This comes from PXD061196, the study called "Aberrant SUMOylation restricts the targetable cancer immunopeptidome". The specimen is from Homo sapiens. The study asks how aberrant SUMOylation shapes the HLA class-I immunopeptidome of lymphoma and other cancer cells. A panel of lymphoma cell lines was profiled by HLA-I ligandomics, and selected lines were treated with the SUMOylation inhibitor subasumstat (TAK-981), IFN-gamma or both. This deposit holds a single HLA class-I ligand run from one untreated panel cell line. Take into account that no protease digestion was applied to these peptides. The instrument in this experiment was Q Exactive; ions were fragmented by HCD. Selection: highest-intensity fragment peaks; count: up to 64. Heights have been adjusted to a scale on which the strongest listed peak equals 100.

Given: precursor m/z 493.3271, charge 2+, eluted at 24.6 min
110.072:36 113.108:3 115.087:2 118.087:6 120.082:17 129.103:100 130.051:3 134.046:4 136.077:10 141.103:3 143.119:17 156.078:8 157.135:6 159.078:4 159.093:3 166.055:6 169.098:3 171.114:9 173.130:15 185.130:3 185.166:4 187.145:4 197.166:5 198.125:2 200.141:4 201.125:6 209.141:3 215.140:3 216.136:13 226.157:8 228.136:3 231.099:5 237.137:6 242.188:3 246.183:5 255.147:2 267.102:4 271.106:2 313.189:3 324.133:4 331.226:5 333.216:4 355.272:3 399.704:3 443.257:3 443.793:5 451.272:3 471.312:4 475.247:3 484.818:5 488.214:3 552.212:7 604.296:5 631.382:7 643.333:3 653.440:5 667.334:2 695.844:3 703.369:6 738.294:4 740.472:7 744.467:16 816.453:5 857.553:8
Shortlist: {"KLLAQVSKV": 0.90}
Elemental formula: C45H84N12O12
Calculated monoisotopic mass: 984.6332 Da
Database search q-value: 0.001
Organism: Homo sapiens
Fragment matches: 744.467 (y7), 857.553 (y8), 740.472 (b7), 631.382 (y6), 118.087 (y1), 484.818 (precursor-NH3²⁺), 246.183 (y2), 653.440 (b6), 333.216 (y3), 355.272 (b3), 242.188 (b2)